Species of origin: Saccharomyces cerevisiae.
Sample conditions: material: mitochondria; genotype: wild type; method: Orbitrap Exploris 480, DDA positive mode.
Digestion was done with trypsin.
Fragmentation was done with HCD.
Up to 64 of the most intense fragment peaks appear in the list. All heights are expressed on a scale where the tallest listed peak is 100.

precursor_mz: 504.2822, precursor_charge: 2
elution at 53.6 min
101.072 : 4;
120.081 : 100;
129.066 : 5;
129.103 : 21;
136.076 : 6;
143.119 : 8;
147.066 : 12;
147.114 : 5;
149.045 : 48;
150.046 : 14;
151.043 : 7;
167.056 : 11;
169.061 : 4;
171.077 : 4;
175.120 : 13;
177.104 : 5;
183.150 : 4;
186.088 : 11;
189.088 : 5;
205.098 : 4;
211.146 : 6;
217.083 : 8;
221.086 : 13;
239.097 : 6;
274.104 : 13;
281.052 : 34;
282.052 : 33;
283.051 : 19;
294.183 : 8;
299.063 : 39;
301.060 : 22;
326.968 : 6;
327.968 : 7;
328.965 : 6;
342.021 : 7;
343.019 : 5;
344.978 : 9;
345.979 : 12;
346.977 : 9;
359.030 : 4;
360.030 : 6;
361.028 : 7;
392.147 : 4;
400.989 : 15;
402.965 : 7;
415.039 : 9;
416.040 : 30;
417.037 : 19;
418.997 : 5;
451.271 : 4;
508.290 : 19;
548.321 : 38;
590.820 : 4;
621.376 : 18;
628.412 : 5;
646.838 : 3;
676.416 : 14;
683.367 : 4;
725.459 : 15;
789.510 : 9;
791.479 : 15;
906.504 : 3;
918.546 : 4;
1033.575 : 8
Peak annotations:
y1: 175.120
y3: 451.271
y4: 508.290
y5: 621.376
y7: 791.479
y8: 906.504
b2: 217.083
b3: 274.104
a2: 189.088
Y immonium: 136.076
Peptide candidates:
1) TDGLLGLYR [0.90]
Mods: none; Precursor mass error: +5.1 ppm; Matched intensity: 13%; Organism: Saccharomyces cerevisiae; Precursor neutral mass: 1006.550 Da; Stretches of unproven order: L7-Y8